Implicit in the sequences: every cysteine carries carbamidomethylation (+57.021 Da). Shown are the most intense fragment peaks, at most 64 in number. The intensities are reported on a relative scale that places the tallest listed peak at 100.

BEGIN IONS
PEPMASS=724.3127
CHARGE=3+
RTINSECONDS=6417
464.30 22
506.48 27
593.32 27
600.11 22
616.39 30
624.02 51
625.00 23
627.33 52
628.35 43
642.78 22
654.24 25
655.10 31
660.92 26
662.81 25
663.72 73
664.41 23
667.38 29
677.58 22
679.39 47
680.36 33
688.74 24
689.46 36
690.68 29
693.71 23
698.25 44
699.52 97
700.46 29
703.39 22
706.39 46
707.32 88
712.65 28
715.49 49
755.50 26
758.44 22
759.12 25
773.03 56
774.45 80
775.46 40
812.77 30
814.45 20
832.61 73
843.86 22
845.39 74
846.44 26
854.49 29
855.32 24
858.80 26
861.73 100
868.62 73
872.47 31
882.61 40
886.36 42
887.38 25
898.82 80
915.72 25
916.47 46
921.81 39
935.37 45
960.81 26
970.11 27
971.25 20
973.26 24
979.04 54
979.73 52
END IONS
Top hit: SLHDNEDEAMLAAFYDDSK (fairly confident, 90%)
Modified residues: none
Chemical formula: C92H135N23O36S
Bond coverage: 6 of 18
Protein: Glutamate synthase, large subunit (gltB, A0A0H3KEH4)
Location: 1469-1487
Species: Staphylococcus aureus
Stretches of unproven order: S1-E8, A9-L11, D16-K19
Identified fragments: 699.52 is b13²⁺, 774.45 is y6, 845.39 is y7, 663.72 is b12²⁺, 773.03 is b14²⁺, 627.33 is y5, 916.47 is y8, 775.46 is y6 isotope, 616.39 is y11²⁺, 854.49 is b15²⁺, 506.48 is b9²⁺ or y9-H2O²⁺, 846.44 is y7 isotope, 464.30 is y4

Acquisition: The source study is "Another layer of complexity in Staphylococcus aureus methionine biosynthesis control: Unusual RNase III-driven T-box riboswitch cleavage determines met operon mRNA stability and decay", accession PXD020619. The origin of the sample is Staphylococcus aureus subsp. aureus str. Newman. The proteins were cleaved with trypsin. Ions fragmented via CID. Low-resolution MS/MS; allow 0.5 m/z on fragment masses.